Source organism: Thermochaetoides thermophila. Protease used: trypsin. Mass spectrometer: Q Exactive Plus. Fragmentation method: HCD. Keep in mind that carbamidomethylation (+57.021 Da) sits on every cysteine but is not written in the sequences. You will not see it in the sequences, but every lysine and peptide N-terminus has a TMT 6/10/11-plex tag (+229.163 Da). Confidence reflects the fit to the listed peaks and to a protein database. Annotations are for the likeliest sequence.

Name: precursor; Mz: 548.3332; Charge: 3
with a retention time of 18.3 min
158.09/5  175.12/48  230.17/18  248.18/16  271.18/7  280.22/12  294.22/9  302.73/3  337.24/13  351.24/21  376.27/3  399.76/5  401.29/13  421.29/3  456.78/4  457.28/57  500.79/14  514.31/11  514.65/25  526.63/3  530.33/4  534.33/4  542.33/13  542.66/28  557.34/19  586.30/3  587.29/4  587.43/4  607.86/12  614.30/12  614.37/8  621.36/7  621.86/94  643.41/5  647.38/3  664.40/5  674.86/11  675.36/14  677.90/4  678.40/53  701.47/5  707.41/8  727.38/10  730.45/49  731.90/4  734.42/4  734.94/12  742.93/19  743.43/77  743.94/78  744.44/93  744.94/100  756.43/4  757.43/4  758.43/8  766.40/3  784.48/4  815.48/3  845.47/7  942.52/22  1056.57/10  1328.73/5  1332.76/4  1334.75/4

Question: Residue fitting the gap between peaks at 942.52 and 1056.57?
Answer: Observed 114.05, residue mass 114.04, matched to asparagine (N).

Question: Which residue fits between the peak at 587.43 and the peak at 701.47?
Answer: The residue matching the gap of 114.04 is asparagine (N), residue mass 114.04.

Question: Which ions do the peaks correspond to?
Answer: 158.09 -> y1-NH3; 175.12 -> y1; 230.17 -> whole tag; 271.18 -> y2-NH3; 294.22 -> b1++; 351.24 -> b2++; 399.76 -> b3++; 401.29 -> y3; 457.28 -> b4++; 500.79 -> b5++; 530.33 -> y4; 542.33 -> precursor-H2O+++; 542.66 -> precursor-NH3+++; 557.34 -> b6++; 587.43 -> b1; 621.86 -> b7++; 643.41 -> y5; 678.40 -> b8++; 701.47 -> b2; 730.45 -> y6; 734.94 -> b9++; 845.47 -> y7; 942.52 -> y8; 1056.57 -> y9

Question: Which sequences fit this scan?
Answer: KNPDSLELIR
Confidence: 99%

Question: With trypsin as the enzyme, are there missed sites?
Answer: 1 (after K1).

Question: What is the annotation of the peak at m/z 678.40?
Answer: mz=678.40; ion=b8++; description=the first 8 residues (KNPDSLEL), charge 2+

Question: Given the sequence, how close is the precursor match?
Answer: Expected m/z 548.3346; deviation -2.5 ppm.

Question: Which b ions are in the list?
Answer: b1, b2, b3, b4, b5, b6, b7, b8 and b9.